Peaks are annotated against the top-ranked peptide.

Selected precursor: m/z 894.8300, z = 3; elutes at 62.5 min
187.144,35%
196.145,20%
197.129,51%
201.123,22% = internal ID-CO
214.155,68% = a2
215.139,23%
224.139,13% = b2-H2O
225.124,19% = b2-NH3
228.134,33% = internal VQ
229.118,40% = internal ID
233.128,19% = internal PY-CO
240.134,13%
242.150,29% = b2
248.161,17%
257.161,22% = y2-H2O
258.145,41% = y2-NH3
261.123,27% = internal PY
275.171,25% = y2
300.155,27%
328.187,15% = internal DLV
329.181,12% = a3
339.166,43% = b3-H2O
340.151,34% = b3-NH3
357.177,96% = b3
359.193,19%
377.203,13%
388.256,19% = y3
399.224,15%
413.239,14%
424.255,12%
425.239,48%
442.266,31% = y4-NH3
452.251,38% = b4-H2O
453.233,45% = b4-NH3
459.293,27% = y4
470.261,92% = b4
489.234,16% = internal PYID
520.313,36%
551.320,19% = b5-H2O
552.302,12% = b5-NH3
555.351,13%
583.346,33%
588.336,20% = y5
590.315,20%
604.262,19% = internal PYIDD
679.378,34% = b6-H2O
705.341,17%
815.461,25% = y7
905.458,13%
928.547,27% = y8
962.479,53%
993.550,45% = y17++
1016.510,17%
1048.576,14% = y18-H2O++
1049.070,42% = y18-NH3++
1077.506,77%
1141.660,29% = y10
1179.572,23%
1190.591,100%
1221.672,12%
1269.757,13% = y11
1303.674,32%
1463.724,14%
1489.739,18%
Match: QIDLVQPYIDDLKNVINIEAIQK
ID confidence: 0.99
Modifications: none | Chemical formula: C121H200N30O38 | Protein's organism: Aliivibrio salmonicida | Observed mass: 2681.468 Da

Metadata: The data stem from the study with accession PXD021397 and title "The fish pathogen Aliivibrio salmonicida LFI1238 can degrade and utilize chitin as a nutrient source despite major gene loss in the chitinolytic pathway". The sample derives from Aliivibrio salmonicida LFI1238. Sample conditions: strain: LFI1238; medium: minimal medium with 1% beta-chitin as sole carbon source; time: mid-exponential phase. The protease here was trypsin. The spectra come from Q Exactive, and fragmentation was by HCD.